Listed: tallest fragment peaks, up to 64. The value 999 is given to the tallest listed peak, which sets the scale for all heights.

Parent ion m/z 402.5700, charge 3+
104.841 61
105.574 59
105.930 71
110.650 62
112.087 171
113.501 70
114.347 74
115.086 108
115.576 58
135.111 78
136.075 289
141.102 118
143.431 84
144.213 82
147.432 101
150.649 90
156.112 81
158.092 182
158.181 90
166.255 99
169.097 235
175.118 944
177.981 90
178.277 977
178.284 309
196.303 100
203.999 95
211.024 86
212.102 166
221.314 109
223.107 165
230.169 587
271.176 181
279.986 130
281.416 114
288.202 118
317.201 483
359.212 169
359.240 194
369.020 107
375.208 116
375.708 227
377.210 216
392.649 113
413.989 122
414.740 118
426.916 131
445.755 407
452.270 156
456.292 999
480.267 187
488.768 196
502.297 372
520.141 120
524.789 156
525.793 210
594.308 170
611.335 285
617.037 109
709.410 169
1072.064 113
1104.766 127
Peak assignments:
112.087 → imm(R-NH3)
136.075 → imm(Y)
158.092 → y1-NH3
175.118 → y1
230.169 → intact tag
271.176 → y2-NH3
288.202 → y2
317.201 → b1
359.240 → y3
375.708 → b4++
452.270 → a2
456.292 → y4
480.267 → b2
594.308 → b3
709.410 → y6-NH3
Ranking: {"[+229.1629]-SYNRPALR": "almost certain, 99%"}
Modified residues: a TMT 6/10/11-plex tag on the N-terminus | Elemental formula: C50[13C]4H89N16[15N]O14 | Precursor error: +0.2 ppm | Explained intensity: 41% | Observed mass: 1204.688 Da | Order not shown by the fragments: none

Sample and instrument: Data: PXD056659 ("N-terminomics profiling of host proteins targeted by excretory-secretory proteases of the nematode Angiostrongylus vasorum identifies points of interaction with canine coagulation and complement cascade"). Species in the dataset: Canis lupus familiaris and Angiostrongylus vasorum. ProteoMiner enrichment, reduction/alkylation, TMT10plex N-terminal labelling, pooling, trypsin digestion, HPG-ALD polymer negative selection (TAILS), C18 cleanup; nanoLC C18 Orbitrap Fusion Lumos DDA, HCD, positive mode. Sample details: material: plasma (citrate); health: healthy; tmt channels: Angiostrongylus vasorum ESP-treated and PBS control, 5 dogs each; extract: post-polymer N-terminal peptides (TAILS). The proteins had been digested by trypsin. MS2 spectra: HCD, acquired on Orbitrap Fusion Lumos.